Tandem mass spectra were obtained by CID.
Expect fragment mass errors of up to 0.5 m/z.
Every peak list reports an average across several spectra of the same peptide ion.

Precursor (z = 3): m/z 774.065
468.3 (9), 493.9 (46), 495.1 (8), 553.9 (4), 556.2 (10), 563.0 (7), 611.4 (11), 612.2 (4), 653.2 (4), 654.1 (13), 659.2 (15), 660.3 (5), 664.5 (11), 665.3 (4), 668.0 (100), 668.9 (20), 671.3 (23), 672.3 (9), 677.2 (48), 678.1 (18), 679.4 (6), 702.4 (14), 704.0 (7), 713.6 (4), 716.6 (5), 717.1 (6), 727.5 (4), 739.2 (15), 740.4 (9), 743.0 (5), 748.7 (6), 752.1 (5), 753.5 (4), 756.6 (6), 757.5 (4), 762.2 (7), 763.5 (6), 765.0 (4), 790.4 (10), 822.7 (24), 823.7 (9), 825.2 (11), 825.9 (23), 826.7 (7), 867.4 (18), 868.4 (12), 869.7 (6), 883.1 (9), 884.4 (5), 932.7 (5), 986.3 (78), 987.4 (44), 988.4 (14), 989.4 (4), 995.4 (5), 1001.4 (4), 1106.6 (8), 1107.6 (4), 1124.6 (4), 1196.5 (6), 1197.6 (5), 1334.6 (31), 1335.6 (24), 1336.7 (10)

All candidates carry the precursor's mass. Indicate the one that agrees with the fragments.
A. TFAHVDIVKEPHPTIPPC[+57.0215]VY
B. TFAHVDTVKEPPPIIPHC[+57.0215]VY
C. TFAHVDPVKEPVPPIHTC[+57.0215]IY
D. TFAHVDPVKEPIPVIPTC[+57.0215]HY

TFAHVDPVKEPIPVIPTC[+57.0215]HY (D). Match counts for b and y ions: 7 for A, 7 for B, 14 for C and 21 for D.

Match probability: 0.99
Marked peaks:
y(5): 677.2
y(6): 790.4
y(8): 986.3
y(8)++: 493.9
y(10): 1196.5
y(12)++: 727.5
y(14)++: 825.9
y(15)++: 883.1
b(5): 556.2
b(6): 671.3
b(8): 867.4
b(9): 995.4
b(10): 1124.6
b(11)++: 611.4
b(12): 1334.6
b(15)++: 822.7
b(6)-H2O: 653.2
b(10)-H2O: 1106.6
b(6) isotope: 672.3
y(5) isotope: 678.1
b(8) isotope: 868.4
y(8) isotope: 987.4
b(10)-H2O isotope: 1107.6
y(10) isotope: 1197.6
b(12) isotope: 1335.6